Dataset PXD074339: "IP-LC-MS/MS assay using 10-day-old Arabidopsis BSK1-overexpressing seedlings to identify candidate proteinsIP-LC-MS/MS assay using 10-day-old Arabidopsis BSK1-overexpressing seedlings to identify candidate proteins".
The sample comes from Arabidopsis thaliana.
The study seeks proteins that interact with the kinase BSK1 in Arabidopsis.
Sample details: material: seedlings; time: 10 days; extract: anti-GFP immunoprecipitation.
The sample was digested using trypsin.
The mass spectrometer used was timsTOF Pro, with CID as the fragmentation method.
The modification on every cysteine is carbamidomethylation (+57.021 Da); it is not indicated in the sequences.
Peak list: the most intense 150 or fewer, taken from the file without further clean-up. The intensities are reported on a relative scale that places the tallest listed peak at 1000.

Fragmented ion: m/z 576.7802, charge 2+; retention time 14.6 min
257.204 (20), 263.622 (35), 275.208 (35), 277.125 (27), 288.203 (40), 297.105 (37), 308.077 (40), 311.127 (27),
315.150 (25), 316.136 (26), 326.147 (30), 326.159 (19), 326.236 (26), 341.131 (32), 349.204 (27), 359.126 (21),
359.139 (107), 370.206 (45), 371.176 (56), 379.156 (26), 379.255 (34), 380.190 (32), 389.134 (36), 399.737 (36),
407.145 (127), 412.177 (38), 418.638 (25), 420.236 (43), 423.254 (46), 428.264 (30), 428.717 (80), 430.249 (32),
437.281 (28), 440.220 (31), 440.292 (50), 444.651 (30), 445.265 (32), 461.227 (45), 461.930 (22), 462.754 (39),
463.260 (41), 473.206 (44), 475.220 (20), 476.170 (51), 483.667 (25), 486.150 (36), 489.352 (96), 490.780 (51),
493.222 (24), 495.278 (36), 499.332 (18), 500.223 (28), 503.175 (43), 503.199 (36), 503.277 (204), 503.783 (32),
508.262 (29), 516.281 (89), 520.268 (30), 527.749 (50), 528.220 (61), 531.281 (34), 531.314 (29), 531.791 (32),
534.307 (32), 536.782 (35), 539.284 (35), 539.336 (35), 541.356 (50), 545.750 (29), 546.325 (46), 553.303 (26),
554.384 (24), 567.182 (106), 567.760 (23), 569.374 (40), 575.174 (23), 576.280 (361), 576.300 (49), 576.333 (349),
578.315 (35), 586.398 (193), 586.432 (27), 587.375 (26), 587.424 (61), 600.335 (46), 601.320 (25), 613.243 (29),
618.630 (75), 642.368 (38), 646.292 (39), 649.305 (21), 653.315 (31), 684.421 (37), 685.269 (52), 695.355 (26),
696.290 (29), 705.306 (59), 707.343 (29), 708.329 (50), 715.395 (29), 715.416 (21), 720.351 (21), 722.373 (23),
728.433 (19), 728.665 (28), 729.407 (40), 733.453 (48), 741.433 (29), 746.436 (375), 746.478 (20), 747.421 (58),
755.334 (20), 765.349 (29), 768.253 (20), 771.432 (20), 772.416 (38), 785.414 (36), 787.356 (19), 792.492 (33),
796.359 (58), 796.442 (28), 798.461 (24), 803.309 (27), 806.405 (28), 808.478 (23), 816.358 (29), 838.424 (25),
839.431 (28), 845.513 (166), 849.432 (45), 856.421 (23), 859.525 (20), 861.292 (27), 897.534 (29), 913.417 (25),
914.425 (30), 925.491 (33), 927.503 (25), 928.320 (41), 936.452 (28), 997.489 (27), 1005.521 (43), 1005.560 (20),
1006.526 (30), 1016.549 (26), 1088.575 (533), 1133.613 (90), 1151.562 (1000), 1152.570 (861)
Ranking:
* M(ox)CVCPTLKK	0.99
Modifications: oxidation on M1; Monoisotopic mass: 1151.5501 Da; Precursor error: -3.7 ppm; Matched intensity: 27%; Source protein: 2S seed storage protein 5 (SESA5, Q9FH31); Protein positions: 112-120; Species: Arabidopsis thaliana; Residues whose order the peaks leave open: T6-L7
Fragment assignments:
275.208  y2
308.077  b2
379.156  a3
389.134  b3-H2O
407.145  b3
423.254  y7²⁺
489.352  y4
503.277  y8²⁺
503.783  y8²⁺ isotope
567.182  b4
569.374  y5-NH3
586.398  y5
728.433  y6-H2O
729.407  y6-NH3
746.436  y6
845.513  y7
1005.521  y8
1006.526  y8 isotope
1152.570  p